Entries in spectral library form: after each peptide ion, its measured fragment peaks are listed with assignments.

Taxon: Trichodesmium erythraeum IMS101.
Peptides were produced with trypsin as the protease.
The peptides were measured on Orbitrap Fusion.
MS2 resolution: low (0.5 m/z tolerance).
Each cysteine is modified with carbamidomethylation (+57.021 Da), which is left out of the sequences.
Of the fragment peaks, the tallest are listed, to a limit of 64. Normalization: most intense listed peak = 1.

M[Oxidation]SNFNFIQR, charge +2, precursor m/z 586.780
129.09; 0.379
136.04; 0.297
170.96; 0.177
175.05; 0.647 y1
183.06; 0.197
185.13; 0.593
200.91; 0.215
207.05; 0.195 a2
228.01; 0.170
234.96; 0.357 b2
237.06; 0.175
239.04; 0.162
258.08; 0.221
288.12; 1.000
289.15; 0.262
303.10; 0.288 y2
330.99; 0.224 b3-H2O
336.96; 0.174
342.10; 0.201
343.17; 0.181
349.03; 0.183 b3
359.94; 0.232
385.10; 0.212
404.13; 0.182
405.10; 0.197
407.06; 0.156
416.14; 0.295 y3
435.27; 0.163
441.15; 0.156
447.04; 0.157
454.15; 0.444
488.27; 0.186
530.14; 0.158
541.28; 0.166
547.15; 0.179
552.04; 0.257
559.77; 0.161
563.22; 0.534 y4
564.28; 0.232 y4 iso1
593.26; 0.187
660.21; 0.247 y5-NH3
665.90; 0.156
672.29; 0.484
673.27; 0.164
675.26; 0.185
677.28; 0.708 y5
678.33; 0.236 y5 iso1
685.19; 0.319
688.31; 0.194
698.43; 0.197
722.23; 0.204
741.28; 0.234
765.08; 0.172
773.29; 0.254
797.38; 0.194
824.35; 0.717 y6
825.31; 0.343 y6 iso1
938.35; 0.543 y7
939.38; 0.213 y7 iso1
1025.41; 0.299 y8
1026.37; 0.278
1035.49; 0.195
1036.33; 0.222
1050.50; 0.199
Match probability: 99%

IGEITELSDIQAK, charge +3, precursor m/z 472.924
130.17; 0.108
143.03; 0.184 a2
157.09; 0.082
159.10; 0.067
171.12; 0.179 b2
172.09; 0.066
175.07; 0.064
185.06; 0.072
187.03; 0.113
197.01; 0.090
200.07; 0.076 y2-H2O
201.05; 0.132 y2-NH3
203.05; 0.096
215.05; 0.065
217.99; 0.158 y2
231.01; 0.096
242.05; 0.140
245.08; 0.080
272.10; 0.170 a3
273.17; 0.121
298.10; 0.077
300.09; 0.305 b3
301.12; 0.078
314.64; 0.257
315.11; 0.099
316.15; 0.128
322.64; 0.134
326.07; 0.079
328.15; 0.173 y3-H2O
329.13; 0.208 y3-NH3
331.09; 0.107 y6²⁺
332.07; 0.066
344.11; 0.062
346.07; 0.181 y3
383.05; 0.161
384.11; 0.078
385.13; 0.089 a4
388.02; 0.077
401.11; 0.094
429.14; 0.075
444.20; 0.185
455.13; 0.089
459.19; 0.305 y4
460.15; 0.105 y4 iso1
496.18; 0.073 b5-H2O
512.13; 0.160
513.27; 0.073
531.22; 0.521
533.24; 0.062
574.24; 0.297 y5
610.22; 0.107
625.15; 0.069 b6-H2O
628.27; 1.000
629.27; 0.216
643.18; 0.128
644.25; 0.207
645.28; 0.113
661.23; 0.424 y6
662.24; 0.235 y6 iso1
757.35; 0.065 y7-NH3
774.36; 0.141 y7
775.30; 0.357
776.34; 0.177
832.39; 0.102
Match probability: 99%

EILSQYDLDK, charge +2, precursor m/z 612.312
129.07; 0.124 y1-H2O
130.14; 0.050
136.09; 0.043 imm Y
147.03; 0.110 y1
170.06; 0.068
173.12; 0.061
183.13; 0.053
197.10; 0.236
198.12; 0.040
199.11; 0.044
201.09; 0.092
215.10; 1.000 a2
216.11; 0.273
225.05; 0.098 b2-H2O
226.09; 0.071
243.11; 0.260 b2
244.10; 0.062
262.12; 0.215 y2
279.06; 0.084
311.18; 0.065
329.15; 0.060
338.16; 0.071 b3-H2O
344.07; 0.055
356.11; 0.064 b3
375.19; 0.289 y3
389.07; 0.044
390.07; 0.046
407.09; 0.101
425.19; 0.045 b4-H2O
477.10; 0.068
490.18; 0.251 y4
491.16; 0.066
492.13; 0.040
494.09; 0.127
507.15; 0.092
516.23; 0.060
572.14; 0.053
589.17; 0.043
607.23; 0.091
617.22; 0.048
629.30; 0.042
635.25; 0.046 y5-H2O
653.22; 0.439 y5
654.24; 0.096 y5 iso1
700.38; 0.094
701.36; 0.074
722.21; 0.041
763.25; 0.072 y6-H2O
764.25; 0.253 y6-NH3
765.28; 0.070 y6-NH3 iso1
781.30; 0.168 y6
782.23; 0.054 y6 iso1
815.27; 0.049
850.29; 0.055 y7-H2O
851.28; 0.045
868.31; 0.748 y7
869.33; 0.328 y7 iso1
870.28; 0.046
878.27; 0.042
963.44; 0.040 y8-H2O
968.49; 0.066
969.50; 0.040
981.38; 0.435 y8
982.40; 0.170 y8 iso1
Match probability: 99%